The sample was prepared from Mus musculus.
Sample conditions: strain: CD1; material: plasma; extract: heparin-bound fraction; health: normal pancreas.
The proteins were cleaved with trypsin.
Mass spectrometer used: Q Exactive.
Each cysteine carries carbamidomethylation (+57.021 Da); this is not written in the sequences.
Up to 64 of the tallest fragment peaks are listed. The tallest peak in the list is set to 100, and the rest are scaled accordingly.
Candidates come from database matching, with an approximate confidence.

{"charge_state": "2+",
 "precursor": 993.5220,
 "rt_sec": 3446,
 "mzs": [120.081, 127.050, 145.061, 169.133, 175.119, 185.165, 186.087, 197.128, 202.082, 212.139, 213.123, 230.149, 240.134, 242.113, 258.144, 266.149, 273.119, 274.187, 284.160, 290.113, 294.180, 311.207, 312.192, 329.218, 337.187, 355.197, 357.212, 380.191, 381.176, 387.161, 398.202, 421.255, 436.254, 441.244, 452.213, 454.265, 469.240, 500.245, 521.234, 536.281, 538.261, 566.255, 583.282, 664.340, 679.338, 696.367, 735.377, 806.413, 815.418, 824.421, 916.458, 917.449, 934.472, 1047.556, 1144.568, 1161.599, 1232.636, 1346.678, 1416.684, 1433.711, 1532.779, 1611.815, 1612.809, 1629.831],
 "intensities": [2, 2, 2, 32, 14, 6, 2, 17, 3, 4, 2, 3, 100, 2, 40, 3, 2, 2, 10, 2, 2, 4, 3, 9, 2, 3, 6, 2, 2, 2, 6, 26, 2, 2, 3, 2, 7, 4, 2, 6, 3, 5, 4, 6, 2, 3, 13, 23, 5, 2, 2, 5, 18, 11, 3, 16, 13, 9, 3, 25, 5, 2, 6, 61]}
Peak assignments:
175.12 y(1)
274.19 y(2)
421.26 y(3)
536.28 y(4)
664.34 y(5)
735.38 y(6)
806.41 y(7)
934.47 y(8)
1047.56 y(9)
1161.60 y(10)
1232.64 y(11)
1346.68 y(12)
1433.71 y(13)
1532.78 y(14)
1629.83 y(15)
815.42 y(15)^2
145.06 b(2)
258.14 b(3)
357.21 b(4)
454.27 b(5)
916.46 y(8)-H2O
917.45 y(8)-NH3
1144.57 y(10)-NH3
1416.68 y(13)-NH3
1611.82 y(15)-H2O
1612.81 y(15)-NH3
127.05 b(2)-H2O
240.13 b(3)-H2O
436.25 b(5)-H2O
230.15 a(3)
329.22 a(4)
169.13 int. VP-CO
186.09 int. NA
197.13 int. VP
202.08 int. SN
266.15 int. PVS-H2O
273.12 int. SNA
284.16 int. PVS
387.16 int. SNAN
398.20 int. PVSN
469.24 int. PVSNA
583.28 int. PVSNAN
120.08 imm(F)
Proposed peptide: GSLVPVSNANLQAAQDFVR, probability 99%
Modified residues: none | Formula: C86H140N26O28 | Calculated monoisotopic mass: 1985.0330 Da | Mass error: -1.8 ppm | Explained intensity: 90% | Backbone bonds with an ion: 17 of 18 | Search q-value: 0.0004 | From protein: Inter-alpha-trypsin inhibitor heavy chain H1 (Itih1, Q8K159) | Position in protein: 343-361 | Taxon: Mus musculus | Observed mass: 1985.029 Da | Residues the ladder does not order: G1-S2